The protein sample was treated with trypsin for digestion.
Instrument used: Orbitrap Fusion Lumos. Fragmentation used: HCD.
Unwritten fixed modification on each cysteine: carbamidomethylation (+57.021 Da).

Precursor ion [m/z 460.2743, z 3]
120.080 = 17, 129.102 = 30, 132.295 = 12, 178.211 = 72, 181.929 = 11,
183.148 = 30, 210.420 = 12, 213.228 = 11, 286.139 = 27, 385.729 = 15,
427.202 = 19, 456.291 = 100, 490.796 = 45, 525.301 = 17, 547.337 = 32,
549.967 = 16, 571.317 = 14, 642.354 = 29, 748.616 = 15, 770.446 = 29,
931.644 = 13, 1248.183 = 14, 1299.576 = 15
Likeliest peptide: DGILPLKADPLAR, 0.99
Modifications: none
Monoisotopic mass: 1377.7980 Da
Error: +2.2 ppm
Share of listed intensity explained: 52%
Precursor neutral mass: 1377.801 Da
Residues whose order the peaks leave open: D1-I3, P5-L6, P10-R13
Fragment annotation: 456.29 = y4, 571.32 = y5, 642.35 = y6, 770.45 = y7, 385.73 = y7^2+, 490.80 = y9^2+, 547.34 = y10^2+, 286.14 = b3, 525.30 = internal-PLKAD